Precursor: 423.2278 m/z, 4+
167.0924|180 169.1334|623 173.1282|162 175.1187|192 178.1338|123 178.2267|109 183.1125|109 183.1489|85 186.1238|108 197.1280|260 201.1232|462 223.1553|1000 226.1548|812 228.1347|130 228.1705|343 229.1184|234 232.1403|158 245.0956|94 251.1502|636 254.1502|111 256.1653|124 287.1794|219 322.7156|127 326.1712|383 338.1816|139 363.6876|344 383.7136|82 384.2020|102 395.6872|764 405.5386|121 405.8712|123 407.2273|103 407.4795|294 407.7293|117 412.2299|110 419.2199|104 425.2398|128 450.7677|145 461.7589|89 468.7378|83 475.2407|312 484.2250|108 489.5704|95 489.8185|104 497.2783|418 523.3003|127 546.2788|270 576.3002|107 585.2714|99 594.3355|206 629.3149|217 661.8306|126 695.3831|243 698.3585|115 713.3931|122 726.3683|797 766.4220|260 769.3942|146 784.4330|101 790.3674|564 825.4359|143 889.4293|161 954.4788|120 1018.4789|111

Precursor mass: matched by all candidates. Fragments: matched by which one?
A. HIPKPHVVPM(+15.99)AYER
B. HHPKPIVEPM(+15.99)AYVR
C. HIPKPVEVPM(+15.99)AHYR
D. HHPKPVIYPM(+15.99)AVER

Option C: HIPKPVEVPM(+15.99)AHYR.

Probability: 99%
Explained peaks: 223.1553 -> a2, 726.3683 -> y6-CH4SO, 395.6872 -> y6++, 251.1502 -> b2, 790.3674 -> y6, 326.1712 -> internal-PVE, 363.6876 -> y6-CH4SO++, 475.2407 -> y3, 546.2788 -> y4, 287.1794 -> b5++, 629.3149 -> y5-CH4SO, 175.1187 -> y1, 889.4293 -> y7, 450.7677 -> b8++, 825.4359 -> y7-CH4SO, 338.1816 -> y2, 425.2398 -> internal-PVEV, 405.8712 -> y10+++ iso1, 405.5386 -> y10+++, 954.4788 -> y8-CH4SO, 1018.4789 -> y8, 407.2273 -> prec-CH4SO++++, 784.4330 -> b7-NH3